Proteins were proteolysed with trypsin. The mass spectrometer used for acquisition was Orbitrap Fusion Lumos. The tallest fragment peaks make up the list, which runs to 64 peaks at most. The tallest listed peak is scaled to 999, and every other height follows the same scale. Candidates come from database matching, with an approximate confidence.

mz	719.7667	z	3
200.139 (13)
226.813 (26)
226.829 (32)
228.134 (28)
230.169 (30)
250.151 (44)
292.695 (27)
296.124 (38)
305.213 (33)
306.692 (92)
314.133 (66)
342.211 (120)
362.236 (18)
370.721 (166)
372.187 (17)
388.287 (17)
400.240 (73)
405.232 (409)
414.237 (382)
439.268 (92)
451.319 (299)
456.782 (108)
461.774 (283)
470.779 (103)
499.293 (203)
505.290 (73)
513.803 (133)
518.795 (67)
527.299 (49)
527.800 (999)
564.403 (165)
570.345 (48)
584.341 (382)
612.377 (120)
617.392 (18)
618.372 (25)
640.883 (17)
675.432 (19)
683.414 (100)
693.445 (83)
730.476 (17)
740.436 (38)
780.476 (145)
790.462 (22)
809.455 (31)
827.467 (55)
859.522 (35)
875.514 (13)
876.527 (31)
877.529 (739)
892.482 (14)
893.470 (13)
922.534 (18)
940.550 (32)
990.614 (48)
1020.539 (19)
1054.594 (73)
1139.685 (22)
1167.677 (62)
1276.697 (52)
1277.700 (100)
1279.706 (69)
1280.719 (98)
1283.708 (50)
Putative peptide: [+304.2071]-GHIAGSINLLPSEIK[+304.2071] [99%]
Share of listed intensity explained: 83%
Backbone bonds with an ion: 14 of 14
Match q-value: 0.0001
Residues the ladder does not order: none
Ion assignments: {"200.139": "internal IN-CO", "228.134": "internal IN", "250.151": "b2++", "296.124": "internal PSE-H2O", "305.213": "tag ion", "306.692": "b3++", "314.133": "internal PSE", "342.211": "b4++", "362.236": "b1", "370.721": "b5++", "372.187": "internal GSIN", "405.232": "b6-H2O++", "414.237": "b6++", "439.268": "y5++", "451.319": "y1", "461.774": "b7-H2O++", "470.779": "b7++", "499.293": "b2", "518.795": "b8-H2O++", "527.800": "b8++", "564.403": "y2", "584.341": "b9++", "612.377": "b3", "640.883": "b10++", "675.432": "y3-H2O", "683.414": "b4", "693.445": "y3", "740.436": "b5", "780.476": "y4", "809.455": "b6-H2O", "827.467": "b6", "859.522": "y5-H2O", "877.529": "y5", "922.534": "b7-H2O", "940.550": "b7", "990.614": "y6", "1054.594": "b8", "1139.685": "a9", "1167.677": "b9"}
Apparently also in the isolation window: [+304.2071]-LQAIGFTVER (2+, m/z 719.43): b3 617.392, b4 730.476, y8 892.482, y9 1020.539